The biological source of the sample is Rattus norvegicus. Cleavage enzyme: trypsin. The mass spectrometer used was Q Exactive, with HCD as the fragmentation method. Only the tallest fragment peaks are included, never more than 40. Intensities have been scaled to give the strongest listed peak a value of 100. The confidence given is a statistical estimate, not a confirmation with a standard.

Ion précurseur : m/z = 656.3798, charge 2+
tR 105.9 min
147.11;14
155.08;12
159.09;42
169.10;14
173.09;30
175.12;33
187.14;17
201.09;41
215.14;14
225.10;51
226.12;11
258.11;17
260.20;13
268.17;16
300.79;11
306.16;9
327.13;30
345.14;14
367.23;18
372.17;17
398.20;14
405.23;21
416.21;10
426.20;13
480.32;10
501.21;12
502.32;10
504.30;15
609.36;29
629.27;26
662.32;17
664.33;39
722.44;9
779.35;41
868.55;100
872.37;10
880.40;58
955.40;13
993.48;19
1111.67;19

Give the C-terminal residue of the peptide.
Lysine (K)

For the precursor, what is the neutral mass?
M = (m/z − 1.00728) × 2 = 1310.745 Da.

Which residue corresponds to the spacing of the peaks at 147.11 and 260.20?
A residue mass of 113.08, that of leucine or isoleucine (L/I), matches the observed gap of 113.09.

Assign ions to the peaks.
147.11 (y1); 260.20 (y2); 502.32 (y4); 868.55 (y8); 1111.67 (y11); 201.09 (b2); 258.11 (b3); 345.14 (b4); 327.13 (b4-H2O); 426.20 (b5-H2O); 173.09 (a2); 268.17 (internal VPA); 367.23 (internal VPAV); 480.32 (internal PAVVI); 609.36 (internal PAVVIE)

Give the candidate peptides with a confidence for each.
AEGSVPAVVIEIK
Probability: 99%
Runners-up: none close
Apparently also in the isolation window: SHFEQWGTLTDC[Carbamidomethyl]VVMR (3+, m/z 655.97): 175.12 (y1); 225.10 (b2); 306.16 (y2); 372.17 (b3); 405.23 (y3); 501.21 (b4); 504.30 (y4); 629.27 (b5); 664.33 (y5); 779.35 (y6); 872.37 (b7); 880.40 (y7); 993.48 (y8)